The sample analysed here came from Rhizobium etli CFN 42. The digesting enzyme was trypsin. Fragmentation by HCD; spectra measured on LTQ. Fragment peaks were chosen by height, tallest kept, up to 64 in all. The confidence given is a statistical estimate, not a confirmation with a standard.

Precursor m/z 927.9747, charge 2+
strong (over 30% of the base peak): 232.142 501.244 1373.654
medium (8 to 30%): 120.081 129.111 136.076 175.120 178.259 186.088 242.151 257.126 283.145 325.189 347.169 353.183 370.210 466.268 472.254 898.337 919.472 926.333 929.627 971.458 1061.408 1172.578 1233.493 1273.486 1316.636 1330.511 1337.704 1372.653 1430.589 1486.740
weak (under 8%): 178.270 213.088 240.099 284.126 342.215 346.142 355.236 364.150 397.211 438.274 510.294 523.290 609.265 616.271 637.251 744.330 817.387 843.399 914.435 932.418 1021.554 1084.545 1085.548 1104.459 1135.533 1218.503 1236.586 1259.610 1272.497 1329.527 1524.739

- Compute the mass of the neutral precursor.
  The calculation (m/z − 1.00728) × 2 returns 1853.935 Da.

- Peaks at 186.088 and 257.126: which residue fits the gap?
  The spacing comes out at 71.038. That corresponds to alanine (A), residue mass 71.037.

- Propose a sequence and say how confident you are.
  QGALLGGSSLGAVQDPGN[Deamidated]GR
Confidence: 99%

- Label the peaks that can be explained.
  175.120 [y1], 186.088 [b2], 213.088 [int(DP)], 232.142 [y2], 240.099 [b3-NH3], 242.151 [int(GAL)], 257.126 [b3], 342.215 [a4], 347.169 [y3], 353.183 [b4-NH3], 355.236 [int(GALL)], 370.210 [b4], 466.268 [b5-NH3], 501.244 [y5], 523.290 [b6-NH3], 616.271 [y6], 744.330 [y7], 843.399 [y8], 914.435 [y9], 971.458 [y10], 1084.545 [y11], 1372.653 [y15]

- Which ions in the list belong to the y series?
  y1, y2, y3, y5, y6, y7, y8, y9, y10, y11 and y15.